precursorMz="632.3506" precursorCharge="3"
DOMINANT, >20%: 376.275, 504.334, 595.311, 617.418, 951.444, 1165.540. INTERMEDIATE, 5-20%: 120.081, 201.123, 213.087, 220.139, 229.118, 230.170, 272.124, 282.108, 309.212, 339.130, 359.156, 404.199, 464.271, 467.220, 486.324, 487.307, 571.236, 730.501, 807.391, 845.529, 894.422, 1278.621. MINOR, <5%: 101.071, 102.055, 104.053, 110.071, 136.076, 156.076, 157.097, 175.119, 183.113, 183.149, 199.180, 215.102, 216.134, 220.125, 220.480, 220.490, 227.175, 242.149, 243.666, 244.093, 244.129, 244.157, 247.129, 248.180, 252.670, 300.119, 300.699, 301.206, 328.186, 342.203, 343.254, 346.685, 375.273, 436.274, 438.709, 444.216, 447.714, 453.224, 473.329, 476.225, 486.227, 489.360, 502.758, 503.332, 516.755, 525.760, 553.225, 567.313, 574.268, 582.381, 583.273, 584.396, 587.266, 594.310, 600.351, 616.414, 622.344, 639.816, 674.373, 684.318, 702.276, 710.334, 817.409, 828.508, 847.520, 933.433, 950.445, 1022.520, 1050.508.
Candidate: (tmt)-AYMPDSGVDLIQK(tmt)
Probability correct: 99%
Modified residues: a TMT 6/10/11-plex tag on the N-terminus and a TMT 6/10/11-plex tag on K13
Calculated mass: 1894.0276 Da
Mass error: +1.3 ppm
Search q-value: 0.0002
Measured neutral mass: 1894.030 Da
Annotation: 101.071 (Q immonium), 104.053 (M immonium), 136.076 (Y immonium), 157.097 (GV internal), 199.180 (LI-CO internal), 201.123 (DL-CO internal), 213.087 (PD internal), 215.102 (VD internal), 227.175 (LI internal), 229.118 (DL internal), 230.170 (whole tag), 242.149 (IQ internal), 244.129 (SGV internal), 244.157 (y2-NH3++), 252.670 (y2++), 272.124 (GVD internal), 282.108 (PDS-H2O internal), 300.119 (PDS internal), 300.699 (y3-NH3++), 301.206 (b1), 309.212 (y3++), 328.186 (VDL internal), 342.203 (DLI internal), 359.156 (DSGV internal), 376.275 (y1), 436.274 (a2), 464.271 (b2), 486.324 (y2-H2O), 487.307 (y2-NH3), 504.334 (y2), 567.313 (a3), 571.236 (PDSGVD internal), 595.311 (b3), 617.418 (y3), 730.501 (y4), 807.391 (b5), 828.508 (y5-NH3), 845.529 (y5), 894.422 (b6), 933.433 (b7-H2O), 951.444 (b7), 1022.520 (a8), 1050.508 (b8), 1165.540 (b9), 1278.621 (b10)

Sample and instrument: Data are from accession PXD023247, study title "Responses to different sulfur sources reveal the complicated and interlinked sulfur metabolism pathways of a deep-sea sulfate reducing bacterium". The sample under study is from Oceanidesulfovibrio marinus. Sample details: run type: fraction series; strain: CS1; material: cells. Proteins were proteolysed with trypsin. Mass spectrometer: Q Exactive Plus. Fragmentation method: HCD.